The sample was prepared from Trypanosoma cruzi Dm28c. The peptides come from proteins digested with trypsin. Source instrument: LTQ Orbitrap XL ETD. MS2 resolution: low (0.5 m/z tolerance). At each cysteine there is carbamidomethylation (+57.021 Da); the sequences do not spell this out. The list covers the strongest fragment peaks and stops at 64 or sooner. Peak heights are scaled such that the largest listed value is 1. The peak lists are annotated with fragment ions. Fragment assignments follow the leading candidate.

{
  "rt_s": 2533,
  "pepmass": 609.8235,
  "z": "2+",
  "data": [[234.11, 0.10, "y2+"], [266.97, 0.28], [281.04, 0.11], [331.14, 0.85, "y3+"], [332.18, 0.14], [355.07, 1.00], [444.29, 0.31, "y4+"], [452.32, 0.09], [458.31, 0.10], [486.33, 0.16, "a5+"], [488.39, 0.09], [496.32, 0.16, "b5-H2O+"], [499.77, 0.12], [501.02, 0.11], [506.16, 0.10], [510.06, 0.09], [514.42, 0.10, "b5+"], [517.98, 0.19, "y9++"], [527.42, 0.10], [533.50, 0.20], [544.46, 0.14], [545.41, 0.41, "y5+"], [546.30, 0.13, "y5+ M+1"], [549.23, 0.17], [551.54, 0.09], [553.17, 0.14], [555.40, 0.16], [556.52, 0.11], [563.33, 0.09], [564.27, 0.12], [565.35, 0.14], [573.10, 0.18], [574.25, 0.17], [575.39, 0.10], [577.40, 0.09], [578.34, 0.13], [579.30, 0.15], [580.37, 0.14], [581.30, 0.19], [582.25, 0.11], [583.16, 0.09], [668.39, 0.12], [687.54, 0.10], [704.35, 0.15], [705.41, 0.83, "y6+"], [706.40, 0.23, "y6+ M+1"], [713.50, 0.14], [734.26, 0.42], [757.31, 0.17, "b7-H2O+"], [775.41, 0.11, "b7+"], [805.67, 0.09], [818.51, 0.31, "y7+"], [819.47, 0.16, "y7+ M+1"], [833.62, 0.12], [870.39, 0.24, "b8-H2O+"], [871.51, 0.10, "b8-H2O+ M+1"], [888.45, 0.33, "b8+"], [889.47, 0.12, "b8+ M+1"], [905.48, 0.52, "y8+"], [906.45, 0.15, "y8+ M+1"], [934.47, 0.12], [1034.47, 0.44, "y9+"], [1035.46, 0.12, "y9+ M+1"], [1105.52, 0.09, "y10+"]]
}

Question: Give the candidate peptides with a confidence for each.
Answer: {"LAESLCTLPSK": "99%"}

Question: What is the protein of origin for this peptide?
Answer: Uncharacterized protein (TCDM_05355, V5BJ36), residues 323 to 333.

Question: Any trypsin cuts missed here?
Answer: Zero missed sites.

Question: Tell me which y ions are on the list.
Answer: y2, y3, y4, y5, y6, y7, y8, y9 and y10.

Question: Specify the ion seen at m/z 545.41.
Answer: Identity of m/z 545.41: y5+ - the last 5 residues (TLPSK), charge 1+.